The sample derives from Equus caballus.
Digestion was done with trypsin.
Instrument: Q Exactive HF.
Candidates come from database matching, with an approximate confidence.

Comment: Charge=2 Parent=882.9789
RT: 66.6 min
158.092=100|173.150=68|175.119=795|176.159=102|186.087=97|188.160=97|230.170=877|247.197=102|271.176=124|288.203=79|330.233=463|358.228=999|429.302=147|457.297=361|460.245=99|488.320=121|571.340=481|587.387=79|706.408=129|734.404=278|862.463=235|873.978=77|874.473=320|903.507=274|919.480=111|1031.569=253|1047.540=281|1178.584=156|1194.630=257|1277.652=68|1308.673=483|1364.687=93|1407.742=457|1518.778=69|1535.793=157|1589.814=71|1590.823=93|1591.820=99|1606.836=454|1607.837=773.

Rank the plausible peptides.
[TMT6plex]-QVNYQGQMVSLIR - almost certain, 99%

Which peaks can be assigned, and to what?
{"358.228": "b1", "230.170": "whole tag", "175.119": "y1", "1308.673": "y11", "571.340": "b3", "330.233": "a1", "1407.742": "y12", "457.297": "b2", "874.473": "precursor-NH3 2+", "1047.540": "b7", "734.404": "b4", "903.507": "y8", "1194.630": "y10", "1031.569": "y9", "862.463": "b5", "1178.584": "b8", "429.302": "a2", "706.408": "a4", "271.176": "y2-NH3", "488.320": "y4", "919.480": "b6", "158.092": "y1-NH3", "186.087": "int. QG", "1364.687": "b10", "587.387": "y5", "288.203": "y2", "873.978": "precursor-H2O 2+", "1277.652": "b9"}

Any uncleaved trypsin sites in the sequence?
Zero missed sites.